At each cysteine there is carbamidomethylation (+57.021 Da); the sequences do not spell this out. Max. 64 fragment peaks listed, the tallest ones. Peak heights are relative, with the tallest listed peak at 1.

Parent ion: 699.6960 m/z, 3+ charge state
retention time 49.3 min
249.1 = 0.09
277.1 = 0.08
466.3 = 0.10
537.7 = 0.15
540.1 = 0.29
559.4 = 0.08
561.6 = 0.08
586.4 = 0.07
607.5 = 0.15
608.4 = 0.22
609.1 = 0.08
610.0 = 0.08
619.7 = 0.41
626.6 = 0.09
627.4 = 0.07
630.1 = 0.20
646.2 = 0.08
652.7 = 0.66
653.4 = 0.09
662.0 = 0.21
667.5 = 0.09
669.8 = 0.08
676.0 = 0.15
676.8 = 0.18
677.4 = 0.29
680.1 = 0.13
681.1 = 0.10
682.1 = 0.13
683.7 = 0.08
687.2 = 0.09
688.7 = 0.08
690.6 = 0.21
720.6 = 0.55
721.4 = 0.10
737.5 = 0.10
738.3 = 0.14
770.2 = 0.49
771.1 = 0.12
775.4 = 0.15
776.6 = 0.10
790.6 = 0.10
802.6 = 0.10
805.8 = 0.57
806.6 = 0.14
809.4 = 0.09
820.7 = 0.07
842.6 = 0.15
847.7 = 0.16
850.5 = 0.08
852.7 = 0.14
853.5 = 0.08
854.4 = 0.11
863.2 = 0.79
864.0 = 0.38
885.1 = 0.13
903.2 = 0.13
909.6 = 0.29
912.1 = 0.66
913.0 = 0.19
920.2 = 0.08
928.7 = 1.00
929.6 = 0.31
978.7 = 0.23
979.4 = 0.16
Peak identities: 775.4 y6 | 466.3 y7++ +R | 608.4 y9++ +HF | 720.6 y11++ +SH | 770.2 y12++ +V | 805.8 y13++ +A | 863.2 y14++ +D | 928.7 y15++ +M | 619.7 y15+++ | 652.7 y16+++ +V | 559.4 b6 | 662.0 b12++ | 776.6 y6 isotope
Ranking:
- AAVMDAVSHHFRPEFINR (99%)
Modified residues: none
Chemical formula: C93H141N29O25S
Calculated mass: 2096.0374 Da
Mass error: +13.7 ppm
Bonds covered: 9 of 17
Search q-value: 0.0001
Order not fixed by the main ion series: S8-H9, H10-F11, P13-R18

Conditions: Label-free quantitative proteomics of the free-living diazotroph Azotobacter chroococcum grown under nitrogen-fixing (diazotrophic) and/or phosphorus-mobilizing conditions. Cells were sampled at matched growth and consumption rates to compare proteome changes between conditions. The dataset was later reanalysed to test how statistical methods affect functional enrichment. Conditions of this sample: organism: Azotobacter chroococcum; strain: NCIMB 8003; material: cells. Proteolysis: trypsin. Measured on Orbitrap Fusion (CID). Fragment m/z values are accurate only to about 0.5.